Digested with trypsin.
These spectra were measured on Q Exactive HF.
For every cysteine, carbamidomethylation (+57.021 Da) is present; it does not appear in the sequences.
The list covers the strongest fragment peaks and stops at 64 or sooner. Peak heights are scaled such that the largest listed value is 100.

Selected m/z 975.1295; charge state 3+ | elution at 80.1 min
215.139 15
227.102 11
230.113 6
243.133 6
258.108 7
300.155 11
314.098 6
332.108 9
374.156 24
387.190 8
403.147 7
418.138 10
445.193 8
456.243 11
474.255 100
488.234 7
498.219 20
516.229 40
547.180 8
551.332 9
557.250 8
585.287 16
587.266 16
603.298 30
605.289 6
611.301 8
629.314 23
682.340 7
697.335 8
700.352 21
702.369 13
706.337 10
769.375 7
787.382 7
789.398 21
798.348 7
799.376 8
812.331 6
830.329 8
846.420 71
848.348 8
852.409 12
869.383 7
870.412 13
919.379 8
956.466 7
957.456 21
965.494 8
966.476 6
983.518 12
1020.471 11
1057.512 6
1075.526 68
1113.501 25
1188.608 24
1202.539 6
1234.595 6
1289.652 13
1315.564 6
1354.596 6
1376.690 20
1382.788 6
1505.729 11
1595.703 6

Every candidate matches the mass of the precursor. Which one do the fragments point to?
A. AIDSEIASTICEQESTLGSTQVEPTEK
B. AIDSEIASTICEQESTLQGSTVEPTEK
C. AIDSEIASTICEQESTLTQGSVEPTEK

C (AIDSEIASTICEQESTLTQGSVEPTEK). Matches among the b and y ions: 14 for A, 14 for B and 16 for C.

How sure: near certain, 99%
Explained peaks:
- 474.26: y4+
- 846.42: y8+
- 1075.53: y10+
- 516.23: b5+
- 603.30: y5+
- 1188.61: y11+
- 629.31: b6+
- 789.40: y7+
- 957.46: y9-NH3+
- 700.35: b7+
- 498.22: b5-H2O+
- 1376.69: y13+
- 585.29: y5-H2O+
- 215.14: internal TI
- 870.41: b9-H2O+
- 1289.65: y12+
- 702.37: y6+
- 1505.73: y14+
- 300.16: b3+
- 456.24: y4-H2O+
- 227.10: internal EP
- 418.14: internal CEQ
- 332.11: internal DSE
- 445.19: internal IDSE
- 547.18: internal CEQE
- 611.30: b6-H2O+
- 387.19: b4+
- 787.38: b8+
- 682.34: b7-H2O+
- 258.11: internal EQ
- 956.47: y9-H2O+
- 769.38: b8-H2O+
- 488.23: a5+
- 243.13: internal EI
- 314.10: internal DSE-H2O
- 1057.51: y10-H2O+
- 230.11: internal TQ